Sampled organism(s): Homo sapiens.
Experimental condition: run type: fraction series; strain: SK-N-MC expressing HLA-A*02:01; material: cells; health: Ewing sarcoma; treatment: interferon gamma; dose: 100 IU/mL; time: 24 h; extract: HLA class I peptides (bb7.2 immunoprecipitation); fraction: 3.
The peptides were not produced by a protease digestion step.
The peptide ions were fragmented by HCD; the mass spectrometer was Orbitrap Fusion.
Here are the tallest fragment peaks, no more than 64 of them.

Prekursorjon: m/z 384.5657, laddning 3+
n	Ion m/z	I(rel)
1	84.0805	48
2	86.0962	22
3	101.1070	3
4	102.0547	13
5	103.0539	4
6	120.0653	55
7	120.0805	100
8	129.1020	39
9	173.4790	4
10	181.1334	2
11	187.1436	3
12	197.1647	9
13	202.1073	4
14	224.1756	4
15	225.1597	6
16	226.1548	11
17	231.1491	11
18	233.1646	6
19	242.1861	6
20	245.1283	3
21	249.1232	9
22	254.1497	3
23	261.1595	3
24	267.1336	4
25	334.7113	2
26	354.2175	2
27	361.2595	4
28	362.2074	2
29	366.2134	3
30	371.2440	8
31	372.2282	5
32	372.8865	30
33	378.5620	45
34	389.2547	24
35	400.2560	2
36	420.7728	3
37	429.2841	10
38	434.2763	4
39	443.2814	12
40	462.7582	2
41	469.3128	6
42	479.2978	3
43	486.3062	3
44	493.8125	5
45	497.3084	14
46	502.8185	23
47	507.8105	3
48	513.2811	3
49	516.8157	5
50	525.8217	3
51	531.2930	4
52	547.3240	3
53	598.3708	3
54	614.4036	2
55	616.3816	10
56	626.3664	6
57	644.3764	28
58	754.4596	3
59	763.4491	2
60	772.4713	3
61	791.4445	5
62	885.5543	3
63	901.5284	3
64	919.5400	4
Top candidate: KLFPKGTIFT
Confidence: very strong, 99%
Alternative assignments: nothing close
Calculated mass: 1150.6750 Da
Share of listed intensity explained: 69%
Protein: Mitotic checkpoint serine/threonine-protein kinase BUB1 (BUB1, O43683)
Location: 954-963
Taxon: Homo sapiens
Observed mass: 1150.675 Da
Order taken from the database: K1-L2, G6-T7
Identified fragments:
120.0805 → immonium F
120.0653 → y1
84.0805 → immonium K-17
378.5620 → precursor-18^3
644.3764 → internal PKGTIF
389.2547 → b3
86.0962 → immonium L/I
497.3084 → internal PKGTI
102.0547 → y1-18
443.2814 → b8^2
226.1548 → internal PK
249.1232 → y2-18
371.2440 → b3-18
225.1597 → b2-17
233.1646 → internal LF-28
242.1861 → b2
516.8157 → b9^2
372.2282 → b3-17
267.1336 → y2
434.2763 → b8-18^2
224.1756 → b2-18
361.2595 → a3
507.8105 → b9-18^2
754.4596 → b7-18
101.1070 → a1
885.5543 → b8
772.4713 → b7
261.1595 → internal LF
245.1283 → internal FP
486.3062 → b4
400.2560 → internal KGTI
362.2074 → y3-18
614.4036 → b5